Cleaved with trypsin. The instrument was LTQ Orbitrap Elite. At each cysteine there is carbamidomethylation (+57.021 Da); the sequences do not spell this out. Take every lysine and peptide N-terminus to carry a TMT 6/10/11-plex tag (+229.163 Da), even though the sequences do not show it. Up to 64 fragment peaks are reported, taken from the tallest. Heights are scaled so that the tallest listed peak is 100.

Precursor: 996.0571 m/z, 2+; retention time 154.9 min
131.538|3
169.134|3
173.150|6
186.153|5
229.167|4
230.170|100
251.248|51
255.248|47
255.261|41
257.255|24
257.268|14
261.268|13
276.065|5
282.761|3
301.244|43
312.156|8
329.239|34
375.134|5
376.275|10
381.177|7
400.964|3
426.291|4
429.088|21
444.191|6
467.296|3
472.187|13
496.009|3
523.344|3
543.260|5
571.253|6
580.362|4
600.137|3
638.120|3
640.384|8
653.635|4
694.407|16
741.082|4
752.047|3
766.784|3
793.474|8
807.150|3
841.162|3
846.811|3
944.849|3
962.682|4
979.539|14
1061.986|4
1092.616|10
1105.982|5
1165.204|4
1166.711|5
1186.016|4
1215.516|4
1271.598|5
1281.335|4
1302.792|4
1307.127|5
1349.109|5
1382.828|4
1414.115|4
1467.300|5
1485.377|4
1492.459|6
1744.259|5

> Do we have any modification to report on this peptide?
Nope.

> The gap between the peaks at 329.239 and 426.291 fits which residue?
A residue mass of 97.053, that of proline (P), matches the observed gap of 97.052.

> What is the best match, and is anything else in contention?
VPVDCVLGEVGGGFK (99%)

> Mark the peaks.
y1 at 376.28, y2 at 523.34, y3 at 580.36, y5 at 694.41, y6 at 793.47, y8 at 979.54, y9 at 1092.62, b1 at 329.24, b2 at 426.29, b4 at 640.38, a1 at 301.24, PVD internal at 312.16, VDC internal at 375.13, PVDC internal at 472.19, PVDCV internal at 571.25, tag ion at 230.17

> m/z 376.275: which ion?
The peak at m/z 376.275 is y1: the last residue (K), charge 1+.

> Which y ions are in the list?
y1, y2, y3, y5, y6, y8 and y9.

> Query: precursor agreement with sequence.
Calculation gives m/z 996.0554, hence an error of +1.7 ppm.

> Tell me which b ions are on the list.
b1, b2 and b4.